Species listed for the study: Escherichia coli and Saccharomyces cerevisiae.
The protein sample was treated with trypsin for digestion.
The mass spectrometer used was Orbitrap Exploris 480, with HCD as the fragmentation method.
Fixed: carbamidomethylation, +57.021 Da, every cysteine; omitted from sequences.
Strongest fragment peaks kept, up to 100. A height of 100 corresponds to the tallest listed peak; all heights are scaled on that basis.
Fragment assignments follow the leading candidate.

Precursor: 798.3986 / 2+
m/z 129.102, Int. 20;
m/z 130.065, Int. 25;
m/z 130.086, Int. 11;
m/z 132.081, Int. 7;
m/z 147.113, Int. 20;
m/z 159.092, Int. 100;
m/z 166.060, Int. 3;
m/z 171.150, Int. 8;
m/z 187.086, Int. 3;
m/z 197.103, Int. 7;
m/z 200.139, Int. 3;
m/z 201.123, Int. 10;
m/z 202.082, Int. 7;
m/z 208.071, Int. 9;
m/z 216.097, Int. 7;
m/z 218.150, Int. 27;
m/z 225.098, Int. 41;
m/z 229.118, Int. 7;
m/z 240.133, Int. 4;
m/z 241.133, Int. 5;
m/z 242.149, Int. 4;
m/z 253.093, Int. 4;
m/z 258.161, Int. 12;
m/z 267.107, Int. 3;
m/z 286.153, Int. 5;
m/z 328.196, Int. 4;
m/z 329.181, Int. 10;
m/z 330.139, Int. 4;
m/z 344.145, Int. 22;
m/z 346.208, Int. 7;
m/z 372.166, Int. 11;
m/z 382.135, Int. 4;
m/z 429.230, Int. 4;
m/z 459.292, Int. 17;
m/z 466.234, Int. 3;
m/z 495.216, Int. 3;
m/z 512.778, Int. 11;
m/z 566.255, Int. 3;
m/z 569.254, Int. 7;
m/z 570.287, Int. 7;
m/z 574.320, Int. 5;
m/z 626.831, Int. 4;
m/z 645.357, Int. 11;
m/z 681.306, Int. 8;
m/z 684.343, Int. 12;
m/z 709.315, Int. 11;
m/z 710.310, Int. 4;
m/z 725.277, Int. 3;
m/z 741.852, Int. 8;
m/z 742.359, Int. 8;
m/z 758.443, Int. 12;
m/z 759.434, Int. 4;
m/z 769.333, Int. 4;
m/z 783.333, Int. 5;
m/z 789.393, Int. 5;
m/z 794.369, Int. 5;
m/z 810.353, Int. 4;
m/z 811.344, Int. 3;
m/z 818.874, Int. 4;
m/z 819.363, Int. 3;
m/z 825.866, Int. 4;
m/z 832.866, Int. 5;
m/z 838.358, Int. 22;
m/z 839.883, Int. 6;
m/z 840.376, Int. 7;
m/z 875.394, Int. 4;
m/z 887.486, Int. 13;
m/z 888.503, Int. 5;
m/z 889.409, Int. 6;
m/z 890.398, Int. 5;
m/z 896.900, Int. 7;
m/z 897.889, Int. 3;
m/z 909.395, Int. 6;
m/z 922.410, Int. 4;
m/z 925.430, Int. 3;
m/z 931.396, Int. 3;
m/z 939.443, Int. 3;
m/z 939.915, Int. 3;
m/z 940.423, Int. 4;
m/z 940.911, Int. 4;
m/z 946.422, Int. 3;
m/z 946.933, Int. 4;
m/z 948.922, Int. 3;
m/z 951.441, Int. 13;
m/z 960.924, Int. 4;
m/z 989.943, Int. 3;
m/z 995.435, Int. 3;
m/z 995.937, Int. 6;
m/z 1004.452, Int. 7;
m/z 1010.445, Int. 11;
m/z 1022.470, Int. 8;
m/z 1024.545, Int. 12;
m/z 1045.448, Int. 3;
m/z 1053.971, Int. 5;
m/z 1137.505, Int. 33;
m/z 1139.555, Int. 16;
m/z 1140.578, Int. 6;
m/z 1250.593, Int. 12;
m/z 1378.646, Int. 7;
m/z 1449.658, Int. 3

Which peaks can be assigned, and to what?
[(147.113, "y1 +K"), (218.150, "y2 +A"), (346.208, "y3 +Q"), (459.292, "y4 +L"), (574.320, "y5 +D"), (645.357, "y6 +A"), (758.443, "y7 +I"), (887.486, "y8 +E"), (1024.545, "y9 +H"), (512.778, "y9++"), (1139.555, "y10 +D"), (570.287, "y10++"), (626.831, "y11++ +I"), (684.343, "y12++ +D"), (741.852, "y13++ +D"), (229.118, "b2 +ID"), (344.145, "b3 +D"), (709.315, "b6 +IDH"), (838.358, "b7 +E"), (951.441, "b8 +I"), (1022.470, "b9 +A"), (1137.505, "b10 +D"), (569.254, "b10++"), (1250.593, "b11 +L"), (1378.646, "b12 +Q"), (129.102, "y1-H2O"), (130.086, "y1-NH3"), (200.139, "y2-H2O"), (328.196, "y3-H2O"), (329.181, "y3-NH3"), (681.306, "b12-NH3++"), (201.123, "a2"), (789.393, "p-H2O++"), (225.098, "internal DH-CO"), (242.149, "internal LQ"), (253.093, "internal DH"), (267.107, "internal HE"), (382.135, "internal DHE"), (495.216, "internal IDHE"), (742.359, "y13++ iso1")]

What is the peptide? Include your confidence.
{"IDDIDHEIADLQAK": "confident"}

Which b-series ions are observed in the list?
b2, b3, b6, b7, b8, b9, b10, b11 and b12.

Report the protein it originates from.
Proline/betaine transporter (proP, P0C0L8, Escherichia coli), residues 474 to 487.

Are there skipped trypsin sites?
The peptide contains none.